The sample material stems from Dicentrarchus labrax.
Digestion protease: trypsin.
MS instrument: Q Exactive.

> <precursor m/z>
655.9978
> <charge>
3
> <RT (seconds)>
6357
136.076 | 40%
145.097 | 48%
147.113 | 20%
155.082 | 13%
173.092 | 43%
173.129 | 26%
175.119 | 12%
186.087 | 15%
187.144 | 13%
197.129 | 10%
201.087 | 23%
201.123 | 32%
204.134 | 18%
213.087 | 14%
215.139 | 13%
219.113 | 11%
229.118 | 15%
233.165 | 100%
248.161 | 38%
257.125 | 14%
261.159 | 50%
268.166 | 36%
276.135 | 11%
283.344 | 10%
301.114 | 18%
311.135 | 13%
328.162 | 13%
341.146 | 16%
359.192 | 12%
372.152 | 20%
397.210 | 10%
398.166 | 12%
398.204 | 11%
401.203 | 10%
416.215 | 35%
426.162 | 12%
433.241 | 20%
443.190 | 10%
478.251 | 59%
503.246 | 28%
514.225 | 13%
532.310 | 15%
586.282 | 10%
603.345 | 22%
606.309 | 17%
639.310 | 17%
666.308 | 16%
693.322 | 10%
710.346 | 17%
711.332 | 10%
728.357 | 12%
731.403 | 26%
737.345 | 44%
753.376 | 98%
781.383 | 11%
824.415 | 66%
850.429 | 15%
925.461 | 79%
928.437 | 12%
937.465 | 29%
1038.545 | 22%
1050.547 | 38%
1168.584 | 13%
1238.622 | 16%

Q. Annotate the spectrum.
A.
- 145.097: a2
- 147.113: y1
- 155.082: b2-H2O
- 173.092: b2
- 186.087: int(AN)
- 187.144: int(TI-CO)
- 197.129: int(TI-H2O)
- 201.087: int(AE)
- 201.123: int(ID-CO)
- 215.139: int(TI)
- 219.113: int(AF)
- 229.118: int(ID)
- 248.161: y2
- 257.125: int(ANA)
- 268.166: b3-H2O
- 276.135: int(FQ)
- 301.114: int(DAN)
- 328.162: int(ANAA)
- 359.192: y3-H2O
- 372.152: int(DANA)
- 401.203: b4
- 433.241: int(LTAF)
- 478.251: y4
- 586.282: b6
- 606.309: y5
- 639.310: b7-H2O
- 710.346: b8-H2O
- 711.332: b8-NH3
- 728.357: b8
- 753.376: y6
- 781.383: b9-H2O
- 824.415: y7
- 925.461: y8
- 928.437: b10
- 1038.545: y9
- 1238.622: y11

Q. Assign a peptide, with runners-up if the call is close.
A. {"ATIDANAAAELTAFQTETK": 0.99}

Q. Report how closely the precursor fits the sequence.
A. +1.3 ppm, based on a calculated m/z of 655.9970.

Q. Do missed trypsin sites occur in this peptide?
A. Count: 0.